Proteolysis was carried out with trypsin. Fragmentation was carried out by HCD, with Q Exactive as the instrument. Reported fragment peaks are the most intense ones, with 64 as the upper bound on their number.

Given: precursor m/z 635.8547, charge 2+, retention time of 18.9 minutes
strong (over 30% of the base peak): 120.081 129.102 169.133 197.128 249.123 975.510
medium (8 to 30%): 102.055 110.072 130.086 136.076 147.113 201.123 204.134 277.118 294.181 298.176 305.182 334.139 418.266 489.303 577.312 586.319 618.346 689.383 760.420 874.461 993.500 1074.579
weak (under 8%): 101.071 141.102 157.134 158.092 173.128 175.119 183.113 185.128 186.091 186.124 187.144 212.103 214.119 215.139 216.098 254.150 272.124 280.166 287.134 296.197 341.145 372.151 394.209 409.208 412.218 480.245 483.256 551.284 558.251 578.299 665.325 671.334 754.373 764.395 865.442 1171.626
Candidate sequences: {"VPVTNAAEALTGK": "99%"}
Modifications: none
Precursor error: +1.6 ppm
Intensity explained: 64%
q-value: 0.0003
Ion assignments:
imm(E) 102.055
y1-H2O 129.102
y1-NH3 130.086
y1 147.113
internal AL-CO 157.134
a2 169.133
internal VT-CO 173.128
internal VT-H2O 183.113
internal AL 185.128
y2-H2O 186.124
internal LT-CO 187.144
b2 197.128
internal VT 201.123
y2 204.134
internal LT 215.139
internal TN 216.098
internal AAE 272.124
internal PVT-H2O 280.166
internal TNA 287.134
b3 296.197
internal PVT 298.176
y3 305.182
internal PVTN 412.218
y4 418.266
internal PVTNA 483.256
y5 489.303
y12-H2O 2+ 577.312
y12 2+ 586.319
y6 618.346
y7 689.383
y8 760.420
b8-H2O 764.395
y9 874.461
y10 975.510
y11 1074.579
y12 1171.626
Likely also present: FEGATVNAADFK (2+), giving b2 277.118, y2 294.181, b3 334.139, y3 409.208, y4 480.245, y5 551.284, y6 665.325, y8 865.442, y10 993.500